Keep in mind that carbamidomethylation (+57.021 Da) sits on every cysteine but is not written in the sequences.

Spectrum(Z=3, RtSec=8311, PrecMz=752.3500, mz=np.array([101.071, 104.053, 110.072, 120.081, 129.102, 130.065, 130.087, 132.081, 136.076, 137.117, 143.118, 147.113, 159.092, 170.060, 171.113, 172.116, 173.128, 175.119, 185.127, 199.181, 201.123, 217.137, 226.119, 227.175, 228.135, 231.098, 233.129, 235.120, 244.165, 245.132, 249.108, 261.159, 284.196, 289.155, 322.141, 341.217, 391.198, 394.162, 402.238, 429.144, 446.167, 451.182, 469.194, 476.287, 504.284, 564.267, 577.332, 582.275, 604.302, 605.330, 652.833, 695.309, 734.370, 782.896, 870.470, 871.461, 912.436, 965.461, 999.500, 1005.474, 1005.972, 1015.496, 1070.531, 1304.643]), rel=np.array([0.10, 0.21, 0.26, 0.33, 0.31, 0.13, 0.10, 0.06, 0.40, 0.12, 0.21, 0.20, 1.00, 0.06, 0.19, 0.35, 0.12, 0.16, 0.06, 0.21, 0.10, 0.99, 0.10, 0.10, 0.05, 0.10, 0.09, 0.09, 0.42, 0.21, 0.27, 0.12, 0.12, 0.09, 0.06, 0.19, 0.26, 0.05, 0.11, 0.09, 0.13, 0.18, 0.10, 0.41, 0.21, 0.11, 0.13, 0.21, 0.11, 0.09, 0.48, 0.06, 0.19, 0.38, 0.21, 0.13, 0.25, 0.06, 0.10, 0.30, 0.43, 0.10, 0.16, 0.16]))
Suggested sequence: MLWGSDPYPHAEPQQATTPK as its M+1 isotope - probable
Mods: none | Molecular formula: C101H148N26O31S | Theoretical neutral mass: 2253.0525 Da | Share of listed intensity explained: 57% | Cleavages seen: 11 of 19 | Precursor neutral mass: 2254.028 Da (M+1 peak) | Residues whose order the peaks leave open: M1-L2, G4-D6, P13-T18
Peak annotations:
immonium W	159.09
a2	217.14
y12^2+	652.83
b18^2+	1005.97
y2	244.17
immonium Y	136.08
y14^2+	782.90
y1-H2O	129.10
y18^2+	1005.47
immonium H	110.07
y17^2+	912.44
b2	245.13
immonium M	104.05
y8	870.47
y1	147.11
y13^2+	734.37
y10	1070.53
y12	1304.64
int. WGSD	446.17
y11^2+	604.30
immonium Q	101.07
y9	999.50
int. PQ	226.12
y1-NH3	130.09
int. PH	235.12

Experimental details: Sample species: Homo sapiens. Digestion was done with trypsin. Fragmentation mode: HCD.